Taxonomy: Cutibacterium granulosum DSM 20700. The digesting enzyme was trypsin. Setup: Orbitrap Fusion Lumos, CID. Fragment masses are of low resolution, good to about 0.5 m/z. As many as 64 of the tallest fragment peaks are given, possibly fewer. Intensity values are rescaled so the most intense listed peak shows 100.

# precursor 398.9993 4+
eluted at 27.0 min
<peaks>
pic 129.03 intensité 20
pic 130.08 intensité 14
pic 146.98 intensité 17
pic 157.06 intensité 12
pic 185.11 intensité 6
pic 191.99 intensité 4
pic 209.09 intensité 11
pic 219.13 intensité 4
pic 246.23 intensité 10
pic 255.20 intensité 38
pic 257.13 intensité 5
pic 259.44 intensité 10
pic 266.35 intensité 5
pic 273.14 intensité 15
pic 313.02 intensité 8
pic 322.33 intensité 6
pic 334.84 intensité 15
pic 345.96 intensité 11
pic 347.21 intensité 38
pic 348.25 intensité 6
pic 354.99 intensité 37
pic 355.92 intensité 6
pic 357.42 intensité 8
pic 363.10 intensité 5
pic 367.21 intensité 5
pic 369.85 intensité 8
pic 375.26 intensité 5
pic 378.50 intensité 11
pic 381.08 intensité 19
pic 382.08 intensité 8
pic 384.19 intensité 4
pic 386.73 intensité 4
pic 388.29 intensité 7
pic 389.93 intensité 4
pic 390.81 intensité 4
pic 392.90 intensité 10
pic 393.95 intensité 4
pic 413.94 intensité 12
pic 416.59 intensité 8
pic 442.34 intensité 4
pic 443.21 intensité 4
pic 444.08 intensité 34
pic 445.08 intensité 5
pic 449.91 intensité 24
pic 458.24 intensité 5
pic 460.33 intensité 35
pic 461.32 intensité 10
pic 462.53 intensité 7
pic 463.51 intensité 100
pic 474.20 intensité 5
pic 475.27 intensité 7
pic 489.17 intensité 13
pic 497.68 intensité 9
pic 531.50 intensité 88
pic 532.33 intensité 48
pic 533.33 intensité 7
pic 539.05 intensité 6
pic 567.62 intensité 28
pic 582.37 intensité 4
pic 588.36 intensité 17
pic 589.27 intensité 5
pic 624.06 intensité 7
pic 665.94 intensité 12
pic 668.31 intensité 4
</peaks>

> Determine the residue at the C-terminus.
Lysine, K.

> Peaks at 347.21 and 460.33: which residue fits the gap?
The observed gap, 113.12, agrees with the residue mass of leucine or isoleucine (L/I), 113.08.

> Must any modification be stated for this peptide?
Nope.

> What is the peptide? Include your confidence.
RFGRPVIVHAITVK (near certain)

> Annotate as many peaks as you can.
{"y1": 146.98, "y2": 246.23, "y3": 347.21, "y4": 460.33, "y5": 531.50, "y6": 668.31, "y6(2+)": 334.84, "y7(2+)": 384.19, "y10(2+)": 539.05, "b4(2+)": 259.44, "b7(2+)": 413.94, "b8(2+)": 463.51, "b9(3+)": 354.99, "b10(2+)": 567.62, "b11(2+)": 624.06, "y4-18": 442.34, "a1 or y1-18": 129.03, "y4 13C": 461.32}

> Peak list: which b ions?
b4, b7, b8, b9, b10 and b11.

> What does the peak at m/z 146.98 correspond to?
The identity of the m/z 146.98 peak is y1: the last residue (K), charge 1+.

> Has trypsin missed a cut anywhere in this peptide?
The number of missed sites is 1: after R1.

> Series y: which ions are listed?
y1, y2, y3, y4, y5, y6, y7 and y10.